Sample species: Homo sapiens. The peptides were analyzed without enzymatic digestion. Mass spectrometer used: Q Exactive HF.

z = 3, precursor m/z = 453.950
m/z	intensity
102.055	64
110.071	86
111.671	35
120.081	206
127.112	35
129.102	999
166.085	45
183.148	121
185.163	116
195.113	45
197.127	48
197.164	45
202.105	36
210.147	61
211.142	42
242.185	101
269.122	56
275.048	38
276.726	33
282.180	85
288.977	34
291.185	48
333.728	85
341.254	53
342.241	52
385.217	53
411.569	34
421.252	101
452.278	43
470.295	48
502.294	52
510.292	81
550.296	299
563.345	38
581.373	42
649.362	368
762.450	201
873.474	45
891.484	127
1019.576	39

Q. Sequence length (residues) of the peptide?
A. The peptide is 11 residues long.

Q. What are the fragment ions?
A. [(166.085, "y1"), (421.252, "y3"), (550.296, "y4"), (649.362, "y5"), (762.450, "y6"), (891.484, "y7"), (1019.576, "y8"), (510.292, "y8++"), (341.254, "b3"), (470.295, "b8++"), (873.474, "y7-H2O"), (211.142, "b2-NH3"), (581.373, "b5-NH3"), (291.185, "b5-NH3++"), (242.185, "internal LK"), (385.217, "internal VER"), (102.055, "imm E"), (120.081, "imm F")]

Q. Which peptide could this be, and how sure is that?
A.
1. KVLKEIVERVF [very strong]

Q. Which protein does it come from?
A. Caprin-1 (CAPRIN1, Q14444), residues 231 to 241.